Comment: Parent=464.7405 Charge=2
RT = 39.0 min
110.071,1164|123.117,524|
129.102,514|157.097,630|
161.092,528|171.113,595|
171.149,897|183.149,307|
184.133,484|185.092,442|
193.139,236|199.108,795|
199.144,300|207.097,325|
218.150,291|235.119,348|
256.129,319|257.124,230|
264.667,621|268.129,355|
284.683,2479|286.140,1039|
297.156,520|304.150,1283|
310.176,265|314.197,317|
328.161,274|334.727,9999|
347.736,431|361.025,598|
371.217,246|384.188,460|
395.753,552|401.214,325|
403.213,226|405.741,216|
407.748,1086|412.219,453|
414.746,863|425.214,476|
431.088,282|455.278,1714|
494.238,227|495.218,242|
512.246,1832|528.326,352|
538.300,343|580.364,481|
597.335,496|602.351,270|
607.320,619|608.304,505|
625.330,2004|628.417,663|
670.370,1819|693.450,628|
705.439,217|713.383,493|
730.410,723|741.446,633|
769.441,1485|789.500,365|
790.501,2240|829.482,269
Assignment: SPAQQLPTS (confidence 0.99)
Modified residues: none; Error: +0.3 ppm; Intensity explained: 20%; Source protein: Transcription factor MafB (MAFB, Q9Y5Q3); Residues: 178-186; Neutral mass: 927.466 Da; Residues the ladder does not order: S1-P2, T8-S9
Matched peaks: 207.097 y2, 304.150 y3, 185.092 b2, 256.129 b3, 384.188 b4, 512.246 b5, 625.330 b6, 286.140 y3-H2O, 494.238 b5-H2O, 495.218 b5-NH3, 607.320 b6-H2O, 608.304 b6-NH3, 157.097 a2, 597.335 a6

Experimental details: The sample was prepared from Homo sapiens. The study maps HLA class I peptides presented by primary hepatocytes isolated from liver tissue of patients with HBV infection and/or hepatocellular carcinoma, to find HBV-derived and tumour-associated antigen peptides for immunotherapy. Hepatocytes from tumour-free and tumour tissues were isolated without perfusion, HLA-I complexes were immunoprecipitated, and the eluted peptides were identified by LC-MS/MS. Experimental condition: extract: HLA-I bound peptides (immunoprecipitation). The analysis was done without digesting the sample with a protease. Acquisition details: instrument Orbitrap Fusion Lumos, fragmentation HCD.